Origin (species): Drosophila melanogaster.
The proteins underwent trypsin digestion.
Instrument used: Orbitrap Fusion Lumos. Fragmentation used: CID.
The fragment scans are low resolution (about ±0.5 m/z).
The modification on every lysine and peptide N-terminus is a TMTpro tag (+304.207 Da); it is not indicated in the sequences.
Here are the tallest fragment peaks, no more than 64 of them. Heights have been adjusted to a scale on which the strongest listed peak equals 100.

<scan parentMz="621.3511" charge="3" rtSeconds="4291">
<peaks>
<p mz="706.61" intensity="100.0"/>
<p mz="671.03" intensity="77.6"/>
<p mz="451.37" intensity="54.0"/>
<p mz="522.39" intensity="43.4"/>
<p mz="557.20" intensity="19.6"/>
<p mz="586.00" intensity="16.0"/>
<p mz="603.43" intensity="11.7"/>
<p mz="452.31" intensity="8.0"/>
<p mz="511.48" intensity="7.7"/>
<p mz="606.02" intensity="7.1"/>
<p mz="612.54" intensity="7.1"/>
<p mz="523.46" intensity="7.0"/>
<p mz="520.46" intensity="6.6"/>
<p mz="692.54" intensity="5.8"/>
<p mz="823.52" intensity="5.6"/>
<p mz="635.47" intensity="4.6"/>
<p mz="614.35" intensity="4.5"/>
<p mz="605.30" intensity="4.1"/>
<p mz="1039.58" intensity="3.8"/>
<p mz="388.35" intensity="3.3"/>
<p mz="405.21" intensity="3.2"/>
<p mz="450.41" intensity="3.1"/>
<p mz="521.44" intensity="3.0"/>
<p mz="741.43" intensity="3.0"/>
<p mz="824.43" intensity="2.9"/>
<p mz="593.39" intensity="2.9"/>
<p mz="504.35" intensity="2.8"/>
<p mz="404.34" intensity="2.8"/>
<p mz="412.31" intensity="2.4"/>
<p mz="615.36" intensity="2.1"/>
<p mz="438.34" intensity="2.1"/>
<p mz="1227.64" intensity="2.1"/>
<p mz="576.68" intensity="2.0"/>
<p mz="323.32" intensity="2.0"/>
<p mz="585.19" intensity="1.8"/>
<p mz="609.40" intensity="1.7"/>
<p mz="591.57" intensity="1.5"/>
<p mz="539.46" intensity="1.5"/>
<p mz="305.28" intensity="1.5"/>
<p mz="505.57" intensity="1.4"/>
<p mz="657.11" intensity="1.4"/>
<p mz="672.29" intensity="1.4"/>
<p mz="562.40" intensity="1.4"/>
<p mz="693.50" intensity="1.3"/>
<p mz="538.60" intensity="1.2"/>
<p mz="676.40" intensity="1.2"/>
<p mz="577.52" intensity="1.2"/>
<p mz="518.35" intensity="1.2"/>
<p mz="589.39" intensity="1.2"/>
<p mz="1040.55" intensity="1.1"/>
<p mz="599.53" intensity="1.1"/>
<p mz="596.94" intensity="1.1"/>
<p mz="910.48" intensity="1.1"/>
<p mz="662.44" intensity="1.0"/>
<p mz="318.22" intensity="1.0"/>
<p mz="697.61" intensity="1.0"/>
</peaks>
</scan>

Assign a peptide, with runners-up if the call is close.
VGTNFSEMGLAK
Assignment confidence: 0.99

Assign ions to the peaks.
451.37	y1
522.39	y2
635.47	y3
692.54	y4
404.34	b1
910.48	b6
586.00	b8^2
1227.64	b9
614.35	b9^2
671.03	b10^2
706.61	b11^2
504.35	y2-H2O
605.30	b9-H2O^2
452.31	y1 isotope
523.46	y2 isotope
693.50	y4 isotope

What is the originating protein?
Nucleolar protein 16 (CG11563, Q8MZ24), residues 46 to 57 (shared; other genes: 1).

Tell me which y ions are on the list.
y1, y2, y3 and y4.

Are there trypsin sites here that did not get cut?
Zero missed sites.

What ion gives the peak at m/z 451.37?
The ion observed at m/z 451.37 is y1. It represents the last residue (K), charge 1+.